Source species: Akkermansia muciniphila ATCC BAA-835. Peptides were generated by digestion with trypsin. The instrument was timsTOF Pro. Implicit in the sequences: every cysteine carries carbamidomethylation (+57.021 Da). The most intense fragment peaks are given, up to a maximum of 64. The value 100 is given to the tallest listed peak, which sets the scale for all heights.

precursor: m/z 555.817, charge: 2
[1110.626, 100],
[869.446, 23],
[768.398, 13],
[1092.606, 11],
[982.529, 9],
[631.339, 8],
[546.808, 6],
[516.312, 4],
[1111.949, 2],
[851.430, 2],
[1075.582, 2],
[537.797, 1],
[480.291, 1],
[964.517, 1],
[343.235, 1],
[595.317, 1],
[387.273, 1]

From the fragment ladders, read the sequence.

The precursor has m/z 555.817 and charge 2+, which gives a neutral mass of 1109.619 Da.

y ladder (C-terminus first), start = water + proton (19.018):
y? 387.273: +368.255 = an unresolved gap
y? 516.312: +129.039 = E
y? 631.339: +115.027 = D
y? 768.398: +137.059 = H
y? 869.446: +101.048 = T
y? 982.529: +113.083 = L/I
Step from the last y ion to MH+: 128.10 = K

b ions, from the N-terminus, starting at a proton (1.007):
b? 343.235: +342.228 = an unresolved gap
b? 480.291: +137.056 = H
b? 595.317: +115.026 = D

These steps get as far as KLTHDE{368.255}, leaving the gaps open. L is written for L/I.

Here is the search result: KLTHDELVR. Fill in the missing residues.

- LVR: calculated 368.254, observed 368.255
The peptide's calculated mass is 1109.619 Da.

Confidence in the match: 0.99
Fragment ions: b3 = 343.235 | y3 = 387.273 | b4 = 480.291 | y4 = 516.312 | p-18^2 = 546.808 | b5 = 595.317 | y5 = 631.339 | y6 = 768.398 | y7-18 = 851.430 | y7 = 869.446 | y8-18 = 964.517 | y8 = 982.529 | p = 1110.626